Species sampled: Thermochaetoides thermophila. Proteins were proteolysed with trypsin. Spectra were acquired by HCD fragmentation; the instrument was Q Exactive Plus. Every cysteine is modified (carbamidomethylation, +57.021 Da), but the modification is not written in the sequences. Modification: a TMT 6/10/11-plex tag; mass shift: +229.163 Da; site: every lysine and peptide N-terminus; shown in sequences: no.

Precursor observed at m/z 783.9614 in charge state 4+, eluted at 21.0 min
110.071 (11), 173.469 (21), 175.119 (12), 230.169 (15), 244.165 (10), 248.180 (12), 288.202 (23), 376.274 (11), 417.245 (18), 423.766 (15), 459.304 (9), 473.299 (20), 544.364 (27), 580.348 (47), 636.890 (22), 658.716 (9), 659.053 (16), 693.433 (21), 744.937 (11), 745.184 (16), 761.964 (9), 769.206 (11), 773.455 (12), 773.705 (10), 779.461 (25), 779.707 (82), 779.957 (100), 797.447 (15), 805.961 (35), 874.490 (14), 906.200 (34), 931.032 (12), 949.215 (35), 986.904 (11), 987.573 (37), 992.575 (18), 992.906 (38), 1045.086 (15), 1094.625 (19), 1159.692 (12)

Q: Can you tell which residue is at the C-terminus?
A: The residue is arginine (R).

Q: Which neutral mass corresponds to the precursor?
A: 3131.816 Da, found by subtracting 1.00728 from the m/z and multiplying the difference by 4.

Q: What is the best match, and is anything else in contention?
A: KQMVVDILHPGRPNISKDELR
Certainty: confident

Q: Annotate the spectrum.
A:
ion	m/z
immonium H	110.071
y1	175.119
cleaved tag	230.169
y2	288.202
y3	417.245
b3++	423.766
b4++	473.299
b6++	580.348
b7++	636.890
y15+++	658.716
y15+++ isotope	659.053
b8++	693.433
b9++	761.964
prec-H2O++++	779.461
prec-NH3++++	779.707
prec-NH3++++ isotope	779.957
y12-NH3++	797.447
y12++	805.961
y13++	874.490
b18+++	906.200
y14++	931.032
b19+++	949.215
b20+++	986.904
y15++	987.573
y16++	1045.086
y17++	1094.625
b6	1159.692

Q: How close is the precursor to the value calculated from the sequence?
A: Referenced to the computed m/z of 783.9625, the error is -1.4 ppm.

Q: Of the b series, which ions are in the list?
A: b3, b4, b6, b7, b8, b9, b18, b19 and b20.